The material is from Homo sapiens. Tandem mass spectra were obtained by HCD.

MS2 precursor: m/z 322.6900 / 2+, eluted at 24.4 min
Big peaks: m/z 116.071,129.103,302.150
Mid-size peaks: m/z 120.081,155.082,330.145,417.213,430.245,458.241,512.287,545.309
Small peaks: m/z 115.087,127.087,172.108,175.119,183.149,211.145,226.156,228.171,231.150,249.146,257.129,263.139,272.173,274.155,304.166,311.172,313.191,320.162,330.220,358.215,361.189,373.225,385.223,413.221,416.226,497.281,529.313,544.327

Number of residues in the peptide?
It contains 6 residues.

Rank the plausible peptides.
VKPGFP
Estimated confidence: 0.90
Alternative assignments: n/a

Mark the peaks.
116.07  y1
120.08  immonium F
211.15  b2-NH3
228.17  b2
263.14  y2
302.15  y3-H2O
320.16  y3
417.21  y4
430.25  internal KPGF
512.29  b5-NH3
529.31  b5
545.31  y5

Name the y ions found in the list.
y1, y2, y3, y4 and y5.

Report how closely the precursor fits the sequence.
m/z (calc) = 322.6919; error = -6.0 ppm.